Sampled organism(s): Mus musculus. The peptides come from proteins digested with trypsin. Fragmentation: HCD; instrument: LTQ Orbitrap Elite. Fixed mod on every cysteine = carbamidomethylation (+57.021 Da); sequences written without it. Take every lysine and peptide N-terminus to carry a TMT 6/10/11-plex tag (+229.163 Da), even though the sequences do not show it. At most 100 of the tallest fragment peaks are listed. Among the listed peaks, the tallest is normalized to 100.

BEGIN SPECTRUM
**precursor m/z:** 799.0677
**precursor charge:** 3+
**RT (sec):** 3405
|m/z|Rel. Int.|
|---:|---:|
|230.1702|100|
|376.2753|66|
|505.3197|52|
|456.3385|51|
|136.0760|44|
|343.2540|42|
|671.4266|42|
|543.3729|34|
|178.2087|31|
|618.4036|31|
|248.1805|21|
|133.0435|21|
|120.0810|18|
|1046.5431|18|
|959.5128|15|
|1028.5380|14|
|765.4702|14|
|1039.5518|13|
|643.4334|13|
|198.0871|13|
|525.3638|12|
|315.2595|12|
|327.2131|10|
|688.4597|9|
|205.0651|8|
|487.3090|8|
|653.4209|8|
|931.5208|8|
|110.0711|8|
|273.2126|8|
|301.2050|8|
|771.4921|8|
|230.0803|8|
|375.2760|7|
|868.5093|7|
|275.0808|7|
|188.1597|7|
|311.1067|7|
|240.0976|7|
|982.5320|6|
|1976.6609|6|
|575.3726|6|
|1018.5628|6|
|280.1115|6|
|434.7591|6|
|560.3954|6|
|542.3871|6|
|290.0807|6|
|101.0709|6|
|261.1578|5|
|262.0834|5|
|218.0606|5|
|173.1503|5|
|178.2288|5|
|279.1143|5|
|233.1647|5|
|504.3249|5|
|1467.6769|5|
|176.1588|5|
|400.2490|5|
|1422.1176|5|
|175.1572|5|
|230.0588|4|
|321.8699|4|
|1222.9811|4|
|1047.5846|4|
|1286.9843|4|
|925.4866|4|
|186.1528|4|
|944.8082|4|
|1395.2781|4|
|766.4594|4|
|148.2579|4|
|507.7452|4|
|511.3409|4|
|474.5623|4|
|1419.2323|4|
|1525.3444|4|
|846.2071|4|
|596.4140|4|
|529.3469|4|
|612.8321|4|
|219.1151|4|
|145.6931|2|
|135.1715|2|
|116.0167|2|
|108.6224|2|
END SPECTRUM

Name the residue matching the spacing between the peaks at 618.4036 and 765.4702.
The spacing of 147.0666 matches phenylalanine (F), whose residue mass is 147.0684.

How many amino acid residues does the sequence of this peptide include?
Its length is 16 residues.

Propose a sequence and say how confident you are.
LLSQQCSYM(+15.99)GGCFLEK (confidence 0.99)

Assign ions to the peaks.
| m/z | ion |
|---|---|
| 101.0709 | immonium Q |
| 120.0810 | immonium F |
| 133.0435 | immonium C(cam) |
| 136.0760 | immonium Y |
| 205.0651 | int(M(+15.99)G) |
| 218.0606 | int(GC) |
| 230.1702 | intact tag |
| 233.1647 | int(FL-CO) |
| 261.1578 | int(FL) |
| 262.0834 | int(M(+15.99)GG) |
| 275.0808 | int(GGC) |
| 311.1067 | int(YM(+15.99)) |
| 315.2595 | a1+ |
| 343.2540 | b1+ |
| 376.2753 | y1+ |
| 456.3385 | b2+ |
| 487.3090 | y2-H2O+ |
| 505.3197 | y2+ |
| 525.3638 | b3-H2O+ |
| 543.3729 | b3+ |
| 618.4036 | y3+ |
| 643.4334 | a4+ |
| 653.4209 | b4-H2O+ |
| 671.4266 | b4+ |
| 765.4702 | y4+ |
| 925.4866 | y5+ |
| 931.5208 | a6+ |
| 959.5128 | b6+ |
| 982.5320 | y6+ |
| 1028.5380 | b7-H2O+ |
| 1039.5518 | y7+ |
| 1046.5431 | b7+ |